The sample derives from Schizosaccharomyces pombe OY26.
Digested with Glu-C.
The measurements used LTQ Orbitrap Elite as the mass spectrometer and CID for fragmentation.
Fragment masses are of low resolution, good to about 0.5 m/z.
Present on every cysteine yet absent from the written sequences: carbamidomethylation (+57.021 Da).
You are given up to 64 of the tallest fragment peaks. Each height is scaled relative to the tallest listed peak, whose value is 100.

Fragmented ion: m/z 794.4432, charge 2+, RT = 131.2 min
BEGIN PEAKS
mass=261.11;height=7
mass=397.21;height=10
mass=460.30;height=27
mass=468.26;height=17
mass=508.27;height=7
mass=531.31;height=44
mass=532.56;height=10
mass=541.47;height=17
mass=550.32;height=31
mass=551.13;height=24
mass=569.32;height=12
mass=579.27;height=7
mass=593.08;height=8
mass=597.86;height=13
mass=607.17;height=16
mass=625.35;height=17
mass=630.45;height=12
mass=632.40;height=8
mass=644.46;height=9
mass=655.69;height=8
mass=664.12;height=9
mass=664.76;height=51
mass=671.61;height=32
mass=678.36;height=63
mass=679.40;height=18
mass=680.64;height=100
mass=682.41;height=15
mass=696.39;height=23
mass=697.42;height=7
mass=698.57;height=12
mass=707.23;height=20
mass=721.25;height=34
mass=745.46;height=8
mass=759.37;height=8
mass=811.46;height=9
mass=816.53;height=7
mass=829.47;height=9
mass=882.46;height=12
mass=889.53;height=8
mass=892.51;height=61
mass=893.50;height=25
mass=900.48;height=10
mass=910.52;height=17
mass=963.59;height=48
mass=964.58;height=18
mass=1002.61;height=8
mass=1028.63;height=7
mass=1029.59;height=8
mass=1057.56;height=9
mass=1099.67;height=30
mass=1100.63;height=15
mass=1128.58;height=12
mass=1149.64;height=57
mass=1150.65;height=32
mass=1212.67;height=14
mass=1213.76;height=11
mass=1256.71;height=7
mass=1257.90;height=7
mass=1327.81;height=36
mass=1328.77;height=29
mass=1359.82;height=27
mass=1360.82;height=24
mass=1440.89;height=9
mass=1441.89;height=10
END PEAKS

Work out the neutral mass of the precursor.
1586.872 Da, the result of (m/z minus 1.00728) times 2.

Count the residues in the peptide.
14 residues long.

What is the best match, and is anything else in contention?
- VEPIWATIFAKALE: near certain

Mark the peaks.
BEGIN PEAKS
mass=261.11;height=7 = y2
mass=397.21;height=10 = unassigned
mass=460.30;height=27 = y4
mass=468.26;height=17 = unassigned
mass=508.27;height=7 = unassigned
mass=531.31;height=44 = y5
mass=532.56;height=10 = unassigned
mass=541.47;height=17 = unassigned
mass=550.32;height=31 = unassigned
mass=551.13;height=24 = unassigned
mass=569.32;height=12 = unassigned
mass=579.27;height=7 = unassigned
mass=593.08;height=8 = unassigned
mass=597.86;height=13 = unassigned
mass=607.17;height=16 = unassigned
mass=625.35;height=17 = b5
mass=630.45;height=12 = unassigned
mass=632.40;height=8 = unassigned
mass=644.46;height=9 = unassigned
mass=655.69;height=8 = unassigned
mass=664.12;height=9 = unassigned
mass=664.76;height=51 = unassigned
mass=671.61;height=32 = unassigned
mass=678.36;height=63 = y6
mass=679.40;height=18 = y6 M+1
mass=680.64;height=100 = y12(2+)
mass=682.41;height=15 = unassigned
mass=696.39;height=23 = b6
mass=697.42;height=7 = b6 M+1
mass=698.57;height=12 = unassigned
mass=707.23;height=20 = unassigned
mass=721.25;height=34 = b13(2+)
mass=745.46;height=8 = unassigned
mass=759.37;height=8 = unassigned
mass=811.46;height=9 = unassigned
mass=816.53;height=7 = unassigned
mass=829.47;height=9 = unassigned
mass=882.46;height=12 = unassigned
mass=889.53;height=8 = unassigned
mass=892.51;height=61 = y8
mass=893.50;height=25 = y8 M+1
mass=900.48;height=10 = unassigned
mass=910.52;height=17 = b8
mass=963.59;height=48 = y9
mass=964.58;height=18 = y9 M+1
mass=1002.61;height=8 = unassigned
mass=1028.63;height=7 = unassigned
mass=1029.59;height=8 = a9
mass=1057.56;height=9 = b9
mass=1099.67;height=30 = unassigned
mass=1100.63;height=15 = unassigned
mass=1128.58;height=12 = b10
mass=1149.64;height=57 = y10
mass=1150.65;height=32 = y10 M+1
mass=1212.67;height=14 = unassigned
mass=1213.76;height=11 = unassigned
mass=1256.71;height=7 = b11
mass=1257.90;height=7 = b11 M+1
mass=1327.81;height=36 = b12
mass=1328.77;height=29 = b12 M+1
mass=1359.82;height=27 = y12
mass=1360.82;height=24 = y12 M+1
mass=1440.89;height=9 = b13
mass=1441.89;height=10 = unassigned
END PEAKS

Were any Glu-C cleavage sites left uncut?
No.

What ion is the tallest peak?
The peak at m/z 680.64 is y12(2+): the last 12 residues (PIWATIFAKALE), charge 2+.